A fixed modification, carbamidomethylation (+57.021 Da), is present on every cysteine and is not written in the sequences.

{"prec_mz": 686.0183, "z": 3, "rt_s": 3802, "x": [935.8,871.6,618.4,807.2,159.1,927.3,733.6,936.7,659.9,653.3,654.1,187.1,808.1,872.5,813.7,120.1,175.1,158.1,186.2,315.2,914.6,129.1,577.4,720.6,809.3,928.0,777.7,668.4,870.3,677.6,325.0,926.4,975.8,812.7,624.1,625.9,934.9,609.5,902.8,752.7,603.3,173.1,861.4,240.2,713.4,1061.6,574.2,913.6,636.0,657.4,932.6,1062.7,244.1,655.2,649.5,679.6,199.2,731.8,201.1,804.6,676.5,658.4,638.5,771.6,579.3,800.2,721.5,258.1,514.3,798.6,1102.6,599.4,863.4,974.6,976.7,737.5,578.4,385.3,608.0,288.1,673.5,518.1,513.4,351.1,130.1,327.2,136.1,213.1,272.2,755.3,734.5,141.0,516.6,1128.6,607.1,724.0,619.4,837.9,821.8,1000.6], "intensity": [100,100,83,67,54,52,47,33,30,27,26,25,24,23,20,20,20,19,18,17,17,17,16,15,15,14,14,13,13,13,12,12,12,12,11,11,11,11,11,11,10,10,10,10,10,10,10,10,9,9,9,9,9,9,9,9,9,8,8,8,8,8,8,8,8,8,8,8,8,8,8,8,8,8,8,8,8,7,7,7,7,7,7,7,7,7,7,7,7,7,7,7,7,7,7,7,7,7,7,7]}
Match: SVQEFFTRPINYHVYR
P(correct): 99%
Runners-up: none
Mods: none; Formula: C96H138N26O25; Precursor mass error: +0.2 ppm; Explained intensity: 36%; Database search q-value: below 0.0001; Organism: Toxoplasma gondii; Neutral mass: 2055.033 Da; Residues the ladder does not order: S1-V2, P9-I10, H13-Y15
Fragment ions:
y1: 175.1
y4: 574.2
y5: 737.5
y8: 1061.6
y9++: 609.5
y10++: 659.9
y11++: 733.6
y12++: 807.2
y13++: 871.6
y14++: 935.8
b2: 187.1
b3: 315.2
b10++: 603.3
b15-H2O++: 932.6
a2: 159.1
y1-NH3 or b3++: 158.1
imm F: 120.1
imm Y: 136.1

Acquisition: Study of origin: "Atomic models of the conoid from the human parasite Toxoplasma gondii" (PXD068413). The sample was taken from Toxoplasma gondii. enzyme=trypsin. Data were collected on Orbitrap Eclipse. Fragment m/z values are accurate only to about 0.5.